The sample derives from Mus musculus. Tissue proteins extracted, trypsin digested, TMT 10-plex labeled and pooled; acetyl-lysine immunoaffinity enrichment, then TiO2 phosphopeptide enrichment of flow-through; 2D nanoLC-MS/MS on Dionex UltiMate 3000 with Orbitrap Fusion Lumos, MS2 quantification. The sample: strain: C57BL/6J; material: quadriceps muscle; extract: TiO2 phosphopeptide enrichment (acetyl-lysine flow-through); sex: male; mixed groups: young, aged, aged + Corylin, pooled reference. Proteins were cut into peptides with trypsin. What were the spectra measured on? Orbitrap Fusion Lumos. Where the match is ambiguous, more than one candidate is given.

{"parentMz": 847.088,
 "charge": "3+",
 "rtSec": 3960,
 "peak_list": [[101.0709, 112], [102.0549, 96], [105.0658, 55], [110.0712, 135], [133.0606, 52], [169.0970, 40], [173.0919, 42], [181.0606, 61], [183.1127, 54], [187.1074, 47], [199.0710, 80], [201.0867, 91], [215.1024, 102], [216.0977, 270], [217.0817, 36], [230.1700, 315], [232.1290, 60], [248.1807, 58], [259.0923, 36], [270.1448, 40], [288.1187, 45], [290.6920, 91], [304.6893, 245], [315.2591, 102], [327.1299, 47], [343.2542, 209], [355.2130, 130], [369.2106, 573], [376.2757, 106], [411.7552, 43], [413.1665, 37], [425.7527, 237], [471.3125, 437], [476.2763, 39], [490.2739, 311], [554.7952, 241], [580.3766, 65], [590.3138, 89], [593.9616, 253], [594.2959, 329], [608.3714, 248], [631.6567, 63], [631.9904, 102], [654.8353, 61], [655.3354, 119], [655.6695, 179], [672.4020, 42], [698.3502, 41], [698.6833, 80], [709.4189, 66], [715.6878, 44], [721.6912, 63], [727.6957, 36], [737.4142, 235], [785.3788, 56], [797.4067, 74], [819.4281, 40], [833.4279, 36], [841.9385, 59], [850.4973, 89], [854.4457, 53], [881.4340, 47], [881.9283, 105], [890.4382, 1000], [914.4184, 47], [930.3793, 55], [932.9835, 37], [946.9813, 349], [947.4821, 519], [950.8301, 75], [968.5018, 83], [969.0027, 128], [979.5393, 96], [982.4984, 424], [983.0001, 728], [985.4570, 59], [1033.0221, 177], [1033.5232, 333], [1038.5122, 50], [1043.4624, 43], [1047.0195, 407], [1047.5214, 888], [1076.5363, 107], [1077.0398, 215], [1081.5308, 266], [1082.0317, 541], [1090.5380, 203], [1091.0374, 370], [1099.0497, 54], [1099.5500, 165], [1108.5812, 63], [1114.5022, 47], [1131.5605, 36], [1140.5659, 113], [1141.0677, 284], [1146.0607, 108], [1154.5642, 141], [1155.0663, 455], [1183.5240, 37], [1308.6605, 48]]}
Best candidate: (tmt)-IQHELEEAEERADIAESQVN (prob. 0.50); else (tmt)-LQHELEEAEERADIAESQVN (prob. 0.50)
Assigned peaks, assuming the first: [(101.0709, "imm. Q"), (102.0549, "imm. E"), (110.0712, "imm. H"), (133.0606, "y1"), (173.0919, "internal EA-CO"), (199.0710, "internal ES-H2O"), (201.0867, "internal EA"), (215.1024, "y2-NH3"), (216.0977, "internal SQ"), (217.0817, "internal ES"), (230.1700, "tag ion"), (232.1290, "y2"), (259.0923, "internal EE"), (288.1187, "internal AES"), (304.6893, "b3 2+"), (315.2591, "a1"), (343.2542, "b1"), (369.2106, "b4 2+"), (425.7527, "b5 2+"), (471.3125, "b2"), (490.2739, "b6 2+"), (554.7952, "b7 2+"), (580.3766, "a3"), (590.3138, "b8 2+"), (608.3714, "b3"), (654.8353, "b9 2+"), (709.4189, "a4"), (737.4142, "b4"), (797.4067, "b11 2+"), (850.4973, "b5"), (881.4340, "b13-H2O 2+"), (881.9283, "b13-NH3 2+"), (890.4382, "b13 2+"), (946.9813, "b14 2+"), (947.4821, "b14 2+ 13C"), (979.5393, "b6"), (982.4984, "b15 2+"), (983.0001, "b15 2+ 13C"), (1038.5122, "b16-NH3 2+"), (1047.0195, "b16 2+"), (1047.5214, "b16 2+ 13C"), (1081.5308, "b17-H2O 2+"), (1082.0317, "b17-NH3 2+"), (1090.5380, "b17 2+"), (1091.0374, "b17 2+ 13C"), (1108.5812, "b7"), (1146.0607, "b18-NH3 2+"), (1154.5642, "b18 2+"), (1308.6605, "b9")]